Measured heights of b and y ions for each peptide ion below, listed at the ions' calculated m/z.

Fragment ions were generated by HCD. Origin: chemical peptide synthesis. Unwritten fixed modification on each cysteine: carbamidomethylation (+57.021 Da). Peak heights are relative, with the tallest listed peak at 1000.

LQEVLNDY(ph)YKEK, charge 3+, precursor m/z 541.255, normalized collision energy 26
    147.11 / 60 = y1
    242.15 / 410 = b2
    276.16 / 40 = y2
    284.16 / 20 = y4^2
    371.19 / 110 = b3
    404.25 / 30 = y3
    405.68 / 30 = y5^2
    463.19 / 50 = y6^2
    470.26 / 80 = b4
    520.21 / 180 = y7^2
    567.31 / 110 = y4
    576.75 / 430 = y8^2
    583.34 / 20 = b5
    626.29 / 230 = y9^2
    673.81 / 20 = b10^2
    690.81 / 1000 = y10^2
    754.84 / 240 = y11^2
    810.34 / 80 = y5
    812.41 / 20 = b7
    925.37 / 150 = y6
    1039.41 / 240 = y7
    1152.50 / 130 = y8
    1251.57 / 20 = y9

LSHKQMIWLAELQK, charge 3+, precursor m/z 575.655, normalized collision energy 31
    147.11 / 130 = y1
    201.12 / 80 = b2
    259.15 / 10 = y4^2
    275.17 / 150 = y2
    297.67 / 20 = b5^2
    338.18 / 80 = b3
    351.21 / 40 = y6^2
    363.19 / 190 = b6^2
    388.26 / 230 = y3
    419.73 / 250 = b7^2
    444.25 / 50 = y7^2
    466.28 / 60 = b4
    512.77 / 170 = b8^2
    517.30 / 240 = y4
    569.32 / 110 = b9^2
    588.34 / 1000 = y5
    594.34 / 140 = b5
    604.83 / 40 = b10^2
    669.36 / 80 = b11^2
    694.39 / 50 = y11^2
    701.42 / 760 = y6
    725.38 / 370 = b6
    762.92 / 80 = y12^2
    806.44 / 40 = y13^2
    838.46 / 270 = b7
    887.50 / 740 = y7
    1000.58 / 60 = y8
    1024.54 / 90 = b8
    1259.68 / 20 = y10

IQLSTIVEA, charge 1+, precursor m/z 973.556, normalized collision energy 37
    219.10 / 20 = y2
    242.15 / 1000 = b2
    318.17 / 20 = y3
    355.23 / 310 = b3
    442.27 / 30 = b4
    543.31 / 40 = b5
    656.40 / 10 = b6

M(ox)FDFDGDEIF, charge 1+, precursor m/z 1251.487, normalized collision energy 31
    295.11 / 710 = b2
    410.14 / 1000 = b3
    557.21 / 300 = b4
    672.23 / 230 = b5
    844.28 / 260 = b7
    973.32 / 230 = b8

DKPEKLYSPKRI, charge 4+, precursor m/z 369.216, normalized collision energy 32
    132.10 / 60 = y1
    200.11 / 30 = b5^3
    244.13 / 170 = b2
    257.18 / 400 = y4^2
    288.20 / 100 = y2
    300.70 / 300 = y5^2
    335.55 / 30 = y8^3
    356.21 / 70 = b6^2
    382.23 / 330 = y6^2
    410.91 / 1000 = y10^3
    416.30 / 210 = y3
    438.77 / 330 = y7^2
    453.61 / 50 = y11^3
    470.22 / 40 = b4
    502.82 / 240 = y8^2
    513.35 / 790 = y4
    567.34 / 220 = y9^2
    598.32 / 30 = b5
    600.38 / 690 = y5
    615.86 / 60 = y10^2
    763.45 / 400 = y6
    876.53 / 160 = y7

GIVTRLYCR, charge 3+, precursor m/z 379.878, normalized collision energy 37
    171.11 / 170 = b2
    175.12 / 380 = y1
    335.15 / 120 = y2
    384.20 / 70 = y5^2
    434.73 / 400 = y6^2
    484.26 / 1000 = y7^2
    498.21 / 310 = y3
    611.30 / 510 = y4
    767.40 / 20 = y5

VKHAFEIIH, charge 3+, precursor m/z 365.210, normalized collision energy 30
    156.08 / 90 = y1
    183.12 / 70 = b3^2
    218.64 / 20 = b4^2
    228.17 / 100 = b2
    269.16 / 1000 = y2
    329.68 / 30 = y5^2
    356.69 / 70 = b6^2
    382.24 / 210 = y3
    413.23 / 40 = b7^2
    433.73 / 480 = y7^2
    436.27 / 60 = b4
    497.78 / 180 = y8^2
    511.29 / 160 = y4
    658.36 / 180 = y5
    712.38 / 110 = b6
    729.39 / 260 = y6
    825.46 / 40 = b7
    866.45 / 100 = y7